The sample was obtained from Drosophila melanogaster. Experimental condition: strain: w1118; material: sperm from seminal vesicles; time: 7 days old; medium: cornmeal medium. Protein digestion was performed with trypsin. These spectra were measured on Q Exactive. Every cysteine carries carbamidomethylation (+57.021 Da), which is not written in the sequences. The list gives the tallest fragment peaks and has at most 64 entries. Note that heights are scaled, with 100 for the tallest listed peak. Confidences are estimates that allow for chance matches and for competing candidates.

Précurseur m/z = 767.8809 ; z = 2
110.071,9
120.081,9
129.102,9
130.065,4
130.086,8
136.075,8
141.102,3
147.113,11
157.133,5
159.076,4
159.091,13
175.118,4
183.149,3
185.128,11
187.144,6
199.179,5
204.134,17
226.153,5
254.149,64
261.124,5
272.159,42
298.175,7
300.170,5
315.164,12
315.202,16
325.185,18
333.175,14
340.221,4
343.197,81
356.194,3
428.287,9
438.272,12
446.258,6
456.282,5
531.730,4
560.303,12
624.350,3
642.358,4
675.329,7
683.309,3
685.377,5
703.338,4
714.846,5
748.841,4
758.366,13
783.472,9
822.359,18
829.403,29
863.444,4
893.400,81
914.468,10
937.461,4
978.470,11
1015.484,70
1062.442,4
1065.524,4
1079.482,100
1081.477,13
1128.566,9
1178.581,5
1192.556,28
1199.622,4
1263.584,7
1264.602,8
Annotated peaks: 147.113 y1 +K, 204.134 y2 +G, 333.175 y3 +E, 446.258 y4 +I, 560.303 y5 +N, 675.329 y6 +D, 822.359 y7 +M[+15.9949], 893.400 y8 +A, 1079.482 y9 +W, 1192.556 y10 +I, 1263.584 y11 +A, 159.076 b2 +GT, 272.159 b3 +L, 343.197 b4 +A, 456.282 b5 +I, 642.358 b6 +W, 129.102 y1-H2O, 130.086 y1-NH3, 315.164 y3-H2O, 758.366 y7-CH4SO, 829.403 y8-CH4SO, 1015.484 y9-CH4SO, 1062.442 y9-NH3, 531.730 y9-NH3^2+, 1128.566 y10-CH4SO, 254.149 b3-H2O, 325.185 b4-H2O, 438.272 b5-H2O, 624.350 b6-H2O, 315.202 a4, 428.287 a5, 157.133 internal-LA-CO, 185.128 internal-LA, 300.170 internal-IW, 159.091 imm W
Suggested sequence: GTLAIWAM[+15.9949]DNIEGK [secure]
Modified residues: oxidation on M8
Molecular formula: C67H107N17O22S
Calculated monoisotopic mass: 1533.7497 Da
Error: -1.6 ppm
Intensity explained: 82%
Bond coverage: 12 of 13
From protein: AT22944p (tous, Q8IHA3)
Protein positions: 662-675